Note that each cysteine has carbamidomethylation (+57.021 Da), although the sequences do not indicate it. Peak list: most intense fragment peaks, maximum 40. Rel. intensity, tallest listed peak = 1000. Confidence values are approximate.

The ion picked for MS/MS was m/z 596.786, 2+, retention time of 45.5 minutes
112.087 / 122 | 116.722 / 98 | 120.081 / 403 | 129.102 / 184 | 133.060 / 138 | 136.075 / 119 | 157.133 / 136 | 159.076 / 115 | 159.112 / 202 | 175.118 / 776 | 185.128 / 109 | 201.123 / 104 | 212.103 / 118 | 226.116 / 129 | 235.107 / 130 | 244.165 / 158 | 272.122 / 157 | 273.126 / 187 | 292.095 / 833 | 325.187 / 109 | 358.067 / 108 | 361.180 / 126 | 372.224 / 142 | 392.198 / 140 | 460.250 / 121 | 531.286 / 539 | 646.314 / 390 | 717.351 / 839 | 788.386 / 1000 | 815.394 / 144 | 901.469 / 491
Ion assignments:
- 112.087: imm(R-NH3)
- 157.133: int(LA-CO)
- 175.118: y1
- 185.128: int(LA)
- 292.095: b3
- 361.180: y3
- 460.250: y4
- 531.286: y5
- 646.314: y6
- 717.351: y7
- 788.386: y8
- 901.469: y9
Proposed peptide: SGM[Oxidation]LAADAVADR (confident)
Mods: oxidation on M3
Elemental formula: C47H81N15O19S
Intensity explained: 66%
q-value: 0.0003
Order not shown by the fragments: S1-M3, A10-D11

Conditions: Cleavage enzyme: trypsin. Tandem mass spectra were obtained on Q Exactive HF.